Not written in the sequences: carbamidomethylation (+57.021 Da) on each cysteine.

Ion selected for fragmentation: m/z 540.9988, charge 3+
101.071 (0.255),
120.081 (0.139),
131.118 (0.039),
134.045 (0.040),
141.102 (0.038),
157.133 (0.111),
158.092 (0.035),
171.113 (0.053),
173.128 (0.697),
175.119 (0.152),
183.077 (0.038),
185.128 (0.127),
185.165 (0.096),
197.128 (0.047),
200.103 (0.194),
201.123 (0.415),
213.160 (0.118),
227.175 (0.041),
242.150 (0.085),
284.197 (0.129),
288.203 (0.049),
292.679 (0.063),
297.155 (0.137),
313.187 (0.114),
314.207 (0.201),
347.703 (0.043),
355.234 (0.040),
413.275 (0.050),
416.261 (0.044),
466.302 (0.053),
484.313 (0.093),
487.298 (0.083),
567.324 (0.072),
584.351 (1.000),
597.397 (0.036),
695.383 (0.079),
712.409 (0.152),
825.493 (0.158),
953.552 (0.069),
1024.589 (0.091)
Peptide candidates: {"SLLVAIAQLQPAQLR": "confident, 99%"}
PTMs: none | Chemical formula: C73H129N21O20 | Theoretical neutral mass: 1619.9723 Da | Error: +1.4 ppm | Matched intensity: 93% | Backbone bonds with an ion: 13 of 14 | Neutral mass: 1619.975 Da | Order taken from the database: S1-L2
Annotated peaks:
101.071 (0.255) Q immonium,
120.081 (0.139) unknown,
131.118 (0.039) unknown,
134.045 (0.040) unknown,
141.102 (0.038) unknown,
157.133 (0.111) AI-CO internal,
158.092 (0.035) y1-NH3+,
171.113 (0.053) VA internal,
173.128 (0.697) a2+,
175.119 (0.152) y1+,
183.077 (0.038) unknown,
185.128 (0.127) AI internal,
185.165 (0.096) LV-CO internal,
197.128 (0.047) unknown,
200.103 (0.194) AQ internal,
201.123 (0.415) b2+,
213.160 (0.118) LV internal,
227.175 (0.041) LL internal,
242.150 (0.085) QL internal,
284.197 (0.129) LVA internal,
288.203 (0.049) y2+,
292.679 (0.063) y5++,
297.155 (0.137) QPA internal,
313.187 (0.114) IAQ internal,
314.207 (0.201) b3+,
347.703 (0.043) unknown,
355.234 (0.040) VAIA internal,
413.275 (0.050) b4+,
416.261 (0.044) y3+,
466.302 (0.053) b5-H2O+,
484.313 (0.093) b5+,
487.298 (0.083) y4+,
567.324 (0.072) y5-NH3+,
584.351 (1.000) y5+,
597.397 (0.036) b6+,
695.383 (0.079) y6-NH3+,
712.409 (0.152) y6+,
825.493 (0.158) y7+,
953.552 (0.069) y8+,
1024.589 (0.091) y9+

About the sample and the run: Material from Synechococcus elongatus PCC 7942 = FACHB-805 was analysed. The study examines how thylakoid membranes and photosynthetic complexes are formed in the cyanobacterium Synechococcus elongatus PCC 7942. Thylakoid biogenesis was modulated by light: cultures were grown 14 days under growth light or high light, then the high-light culture was moved to low light for 5 days. Thylakoid membrane proteomes were compared across these stages by label-free quantification. The sample: strain: PCC 7942; material: isolated thylakoid membranes; genotype: wild type; medium: BG11; treatment: growth light (40 µmol photons m-2 s-1); time: 14 days. Proteins were proteolysed with trypsin. Acquisition was done on Q Exactive.